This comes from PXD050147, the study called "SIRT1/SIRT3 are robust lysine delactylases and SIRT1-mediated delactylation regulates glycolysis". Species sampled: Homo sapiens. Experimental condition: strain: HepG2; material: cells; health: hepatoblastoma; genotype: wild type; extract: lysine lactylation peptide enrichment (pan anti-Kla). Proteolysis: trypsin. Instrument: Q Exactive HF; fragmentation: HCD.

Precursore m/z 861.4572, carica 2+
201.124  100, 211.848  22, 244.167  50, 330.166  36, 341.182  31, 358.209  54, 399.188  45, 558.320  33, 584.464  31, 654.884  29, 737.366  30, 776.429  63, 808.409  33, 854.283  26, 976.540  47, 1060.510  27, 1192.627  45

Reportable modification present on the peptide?
Yes. Modification entry: lactylation on K12.

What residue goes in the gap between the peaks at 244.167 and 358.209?
Observed difference: 114.042. Matching residue: asparagine (N). Residue mass: 114.043.

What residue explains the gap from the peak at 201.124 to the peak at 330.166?
The gap is 129.042, which matches glutamate (E), residue mass 129.043.

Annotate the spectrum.
y(2) +PK at 244.167 | y(3) +N at 358.209 | y(4) +K(+72.02) at 558.320 | y(6) +FA at 776.429 | y(8) +SL at 976.540 | y(10) +DT at 1192.627 | b(2) +SL at 201.124 | b(3) +E at 330.166 | y(3)-NH3 at 341.182 | b(4)-H2O at 399.188

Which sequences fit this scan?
{"SLESLDTSLFAK(+72.02)NPK": 0.90}

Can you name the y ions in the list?
y2, y3, y4, y6, y8 and y10.

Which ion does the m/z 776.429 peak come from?
Assignment for m/z 776.429: y(6), i.e. the last 6 residues (FAKNPK), charge 1+.

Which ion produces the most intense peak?
The m/z 201.124 peak is b(2), meaning the first 2 residues (SL), charge 1+.